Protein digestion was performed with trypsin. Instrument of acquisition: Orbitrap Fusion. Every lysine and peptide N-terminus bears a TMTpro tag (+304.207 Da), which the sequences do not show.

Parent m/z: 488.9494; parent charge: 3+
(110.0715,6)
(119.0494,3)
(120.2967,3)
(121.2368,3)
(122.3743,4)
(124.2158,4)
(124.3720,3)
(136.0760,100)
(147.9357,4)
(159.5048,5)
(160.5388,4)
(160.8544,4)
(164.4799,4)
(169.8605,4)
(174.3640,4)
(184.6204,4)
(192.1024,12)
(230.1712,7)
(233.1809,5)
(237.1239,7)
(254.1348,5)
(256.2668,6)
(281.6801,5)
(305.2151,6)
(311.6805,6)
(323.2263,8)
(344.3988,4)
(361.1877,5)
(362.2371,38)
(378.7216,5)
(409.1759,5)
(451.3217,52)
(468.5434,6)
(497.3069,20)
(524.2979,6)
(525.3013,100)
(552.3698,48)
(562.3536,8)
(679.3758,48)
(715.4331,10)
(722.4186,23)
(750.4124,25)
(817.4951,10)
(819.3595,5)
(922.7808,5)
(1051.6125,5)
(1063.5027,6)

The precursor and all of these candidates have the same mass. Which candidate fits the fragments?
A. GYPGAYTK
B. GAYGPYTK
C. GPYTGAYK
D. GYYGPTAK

Chosen: A (GYPGAYTK).

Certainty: 99%
Peak assignments:
| m/z | ion |
|---|---|
| 451.3217 | y1 |
| 552.3698 | y2 |
| 715.4331 | y3 |
| 362.2371 | b1 |
| 525.3013 | b2 |
| 679.3758 | b4 |
| 750.4124 | b5 |
| 497.3069 | a2 |
| 722.4186 | a5 |
| 136.0760 | imm Y |
| 305.2151 | tag ion |